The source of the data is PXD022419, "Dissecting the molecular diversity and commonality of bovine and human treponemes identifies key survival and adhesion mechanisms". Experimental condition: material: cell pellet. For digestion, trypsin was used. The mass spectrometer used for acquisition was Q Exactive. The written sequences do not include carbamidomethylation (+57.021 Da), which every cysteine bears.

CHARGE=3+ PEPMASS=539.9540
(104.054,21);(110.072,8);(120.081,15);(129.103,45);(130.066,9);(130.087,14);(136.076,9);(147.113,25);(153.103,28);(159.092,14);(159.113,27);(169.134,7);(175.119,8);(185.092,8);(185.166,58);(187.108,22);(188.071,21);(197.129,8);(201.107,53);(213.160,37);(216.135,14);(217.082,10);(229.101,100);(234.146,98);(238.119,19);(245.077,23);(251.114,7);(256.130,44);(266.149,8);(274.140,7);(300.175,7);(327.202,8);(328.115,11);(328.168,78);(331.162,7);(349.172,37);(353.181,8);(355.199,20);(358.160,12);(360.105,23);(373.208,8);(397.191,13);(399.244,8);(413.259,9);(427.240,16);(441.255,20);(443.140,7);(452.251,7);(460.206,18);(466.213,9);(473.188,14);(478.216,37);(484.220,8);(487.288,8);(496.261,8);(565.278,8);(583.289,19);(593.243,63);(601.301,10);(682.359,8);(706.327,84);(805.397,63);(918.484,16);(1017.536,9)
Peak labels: imm. M at 104.054, y1-H2O at 129.103, y1-NH3 at 130.087, y1 at 147.113, a2 at 159.113, internal VP-CO at 169.134, internal VI-CO at 185.166, b2 at 187.108, internal VP at 197.129, internal PM-CO at 201.107, internal VI at 213.160, y2-H2O at 216.135, internal DE-CO at 217.082, internal PM at 229.101, y2 at 234.146, internal DE at 245.077, b3-H2O at 256.130, b3 at 274.140, internal VPM at 328.168, y3-H2O at 331.162, y3 at 349.172, b4-H2O at 355.199, internal LDE at 358.160, internal DED at 360.105, b4 at 373.208, internal VPMV at 427.240, internal PMVI at 441.255, b5-H2O at 452.251, y4-H2O at 460.206, internal LDED at 473.188, y4 at 478.216, b6-H2O at 583.289, y5 at 593.243, b6 at 601.301, b7-H2O at 682.359, y6 at 706.327, y7 at 805.397, y8 at 918.484, y9 at 1017.536
Proposed peptide: VSSVPMVIVLDEDSK
P(correct): 0.99
Modifications: none | Formula: C70H120N16O25S | Theoretical neutral mass: 1616.8331 Da | Error: +4.3 ppm | Share of listed intensity explained: 82% | Protein match: Thioredoxin family protein (FUT82_06380, A0A0B7GQA7) | Location: 47-61 | Order not shown by the fragments: V1-S2, P5-M6